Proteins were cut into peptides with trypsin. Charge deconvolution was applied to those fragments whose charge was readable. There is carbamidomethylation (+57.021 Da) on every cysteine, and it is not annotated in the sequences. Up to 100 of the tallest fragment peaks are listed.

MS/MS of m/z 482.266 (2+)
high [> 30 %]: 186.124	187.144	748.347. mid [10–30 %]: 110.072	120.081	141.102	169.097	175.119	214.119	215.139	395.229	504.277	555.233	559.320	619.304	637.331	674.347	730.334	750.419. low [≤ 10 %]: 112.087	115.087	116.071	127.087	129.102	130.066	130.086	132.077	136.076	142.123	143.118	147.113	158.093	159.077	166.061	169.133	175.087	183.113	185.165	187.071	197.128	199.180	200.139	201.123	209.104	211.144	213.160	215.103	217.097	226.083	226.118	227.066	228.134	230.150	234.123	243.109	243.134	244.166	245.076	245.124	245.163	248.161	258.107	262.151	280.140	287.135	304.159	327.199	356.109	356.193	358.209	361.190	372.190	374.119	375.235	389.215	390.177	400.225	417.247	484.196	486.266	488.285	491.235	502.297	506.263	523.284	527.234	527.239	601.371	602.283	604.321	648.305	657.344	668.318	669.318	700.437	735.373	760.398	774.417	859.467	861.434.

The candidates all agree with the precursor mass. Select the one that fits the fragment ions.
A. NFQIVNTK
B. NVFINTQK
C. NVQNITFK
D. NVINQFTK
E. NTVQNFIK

Candidate D, NVINQFTK.

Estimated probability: 99%
Peak assignments:
| m/z | ion |
|---|---|
| 120.081 | F immonium |
| 129.102 | y(1)-H2O |
| 130.086 | y(1)-NH3 |
| 147.113 | y(1) |
| 186.124 | a(2) |
| 214.119 | b(2) |
| 230.150 | y(2)-H2O |
| 248.161 | y(2) |
| 262.151 | y(4)^2+ |
| 327.199 | b(3) |
| 356.193 | internal INQ |
| 390.177 | internal NQF |
| 395.229 | y(3) |
| 506.263 | y(4)-NH3 |
| 523.284 | y(4) |
| 637.331 | y(5) |
| 750.419 | y(6) |